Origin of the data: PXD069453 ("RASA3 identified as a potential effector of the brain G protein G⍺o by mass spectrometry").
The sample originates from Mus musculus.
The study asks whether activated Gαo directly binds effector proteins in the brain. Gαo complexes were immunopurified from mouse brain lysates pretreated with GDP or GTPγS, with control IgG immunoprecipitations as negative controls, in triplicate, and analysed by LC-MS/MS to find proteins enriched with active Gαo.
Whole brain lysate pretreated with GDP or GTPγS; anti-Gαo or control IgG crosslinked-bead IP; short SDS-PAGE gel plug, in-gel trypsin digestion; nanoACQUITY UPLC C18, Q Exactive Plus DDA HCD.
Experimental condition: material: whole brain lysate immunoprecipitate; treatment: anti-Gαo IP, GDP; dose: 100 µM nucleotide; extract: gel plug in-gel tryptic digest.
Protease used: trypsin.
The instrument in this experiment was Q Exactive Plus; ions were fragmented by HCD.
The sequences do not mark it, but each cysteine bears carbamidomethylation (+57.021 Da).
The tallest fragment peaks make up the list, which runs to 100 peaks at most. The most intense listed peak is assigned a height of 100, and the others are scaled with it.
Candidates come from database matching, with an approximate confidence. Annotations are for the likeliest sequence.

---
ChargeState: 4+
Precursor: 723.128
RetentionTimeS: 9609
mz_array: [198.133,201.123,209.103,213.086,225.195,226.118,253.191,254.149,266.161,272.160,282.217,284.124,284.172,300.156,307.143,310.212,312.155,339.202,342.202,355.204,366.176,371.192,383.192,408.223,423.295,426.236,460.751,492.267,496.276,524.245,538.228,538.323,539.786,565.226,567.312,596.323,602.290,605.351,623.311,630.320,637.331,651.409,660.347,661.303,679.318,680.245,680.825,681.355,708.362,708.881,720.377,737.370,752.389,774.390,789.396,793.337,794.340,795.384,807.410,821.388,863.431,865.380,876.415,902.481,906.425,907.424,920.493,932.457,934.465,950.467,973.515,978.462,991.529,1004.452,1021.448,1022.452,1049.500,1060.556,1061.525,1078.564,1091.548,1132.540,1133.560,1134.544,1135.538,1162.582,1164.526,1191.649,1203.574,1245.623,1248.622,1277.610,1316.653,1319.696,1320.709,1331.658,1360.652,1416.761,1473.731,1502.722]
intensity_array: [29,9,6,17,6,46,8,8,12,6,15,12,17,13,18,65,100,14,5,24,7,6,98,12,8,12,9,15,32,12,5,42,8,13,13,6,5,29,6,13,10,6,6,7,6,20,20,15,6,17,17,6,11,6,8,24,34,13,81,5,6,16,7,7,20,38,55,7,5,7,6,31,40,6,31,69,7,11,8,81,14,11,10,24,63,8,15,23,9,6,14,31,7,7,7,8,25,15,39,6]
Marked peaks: y2 +HK (284.172) | y3 +A (355.204) | y4 +H (492.267) | y5 +L (605.351) | y6 +D (720.377) | y7 +S (807.410) | y8 +L (920.493) | y8²⁺ (460.751) | y9 +A (991.529) | y10 +S (1078.564) | y10²⁺ (539.786) | y11 +L (1191.649) | y11²⁺ (596.323) | y13 +GA (1319.696) | y14 +P (1416.761) | y14²⁺ (708.881) | b3 +[+26.0157]-VAD (312.155) | b4 +A (383.192) | b5 +L (496.276) | b6 +A (567.312) | b7 +N (681.355) | b8 +A (752.389) | b13 (1245.623) | b13²⁺ (623.311) | b14 +D (1360.652) | b14²⁺ (680.825) | b15 +L (1473.731) | b15²⁺ (737.370) | y2-H2O (266.161) | y7-H2O (789.396) | y8-H2O (902.481) | y9-H2O (973.515) | y10-H2O (1060.556) | b10-NH3 (863.431) | internal-LS (201.123) | internal-HA (209.103) | internal-PGA (226.118) | internal-ALS-H2O (254.149) | internal-ALS (272.160) | internal-DAL (300.156) | internal-LPGA (339.202) | internal-HLD (366.176) | internal-ADAL (371.192) | internal-PGALS (426.236) | y13 13C (1320.709)
Call: [+26.0157]-VADALANAAGHLDDLPGALSALSDLHAHK
Estimated probability: 0.85
Alternative assignments: none found
Modifications: an acetaldehyde adduct on the N-terminus | Intensity explained: 53% | Observed mass: 2888.483 Da